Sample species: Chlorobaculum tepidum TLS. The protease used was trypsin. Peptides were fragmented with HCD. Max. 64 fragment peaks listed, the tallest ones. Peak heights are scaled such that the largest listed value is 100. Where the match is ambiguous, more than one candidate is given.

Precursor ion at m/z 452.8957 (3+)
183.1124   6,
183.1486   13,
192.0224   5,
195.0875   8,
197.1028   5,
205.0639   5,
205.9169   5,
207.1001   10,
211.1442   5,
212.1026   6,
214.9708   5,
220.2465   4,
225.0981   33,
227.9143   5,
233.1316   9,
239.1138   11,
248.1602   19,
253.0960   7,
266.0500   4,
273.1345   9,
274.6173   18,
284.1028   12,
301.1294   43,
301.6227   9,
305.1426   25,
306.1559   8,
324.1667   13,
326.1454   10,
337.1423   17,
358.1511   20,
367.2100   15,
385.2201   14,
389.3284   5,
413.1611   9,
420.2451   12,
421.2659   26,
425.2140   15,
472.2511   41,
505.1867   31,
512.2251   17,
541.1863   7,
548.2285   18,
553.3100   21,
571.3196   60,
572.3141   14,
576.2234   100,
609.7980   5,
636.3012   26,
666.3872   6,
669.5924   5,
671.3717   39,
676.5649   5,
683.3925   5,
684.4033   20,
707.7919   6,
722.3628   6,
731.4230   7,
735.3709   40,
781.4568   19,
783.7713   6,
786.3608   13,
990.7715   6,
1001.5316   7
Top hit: YHGM[Oxidation]APLVSHTK (confidence 0.99)
PTMs: oxidation on M4 | Chemical formula: C60H93N17O17S | Matched intensity: 65% | Bond coverage: 9 of 11 | Protein: Tryptophan synthase beta chain (trpB-2, Q8KFX8) | Neutral mass: 1355.665 Da | Order not fixed by the main ion series: Y1-H2, T11-K12
Peak labels:
248.1602: y2
385.2201: y3
472.2511: y4
571.3196: y5
684.4033: y6
781.4568: y7
301.1294: b2
358.1511: b3
505.1867: b4
253.0960: b4++
576.2234: b5
337.1423: b6++
786.3608: b7
367.2100: y3-H2O
553.3100: y5-H2O
666.3872: y6-H2O
512.2251: b5-CH4SO
722.3628: b7-CH4SO
273.1345: a2
548.2285: a5
183.1486: internal-PL-CO
195.0875: internal-HG
197.1028: internal-SH-CO
205.0639: internal-GM[Oxidation]
211.1442: internal-PL
225.0981: internal-SH
239.1138: internal-HT
306.1559: internal-VSH-H2O
324.1667: internal-VSH
326.1454: internal-SHT
413.1611: internal-HGM[Oxidation]A
425.2140: internal-VSHT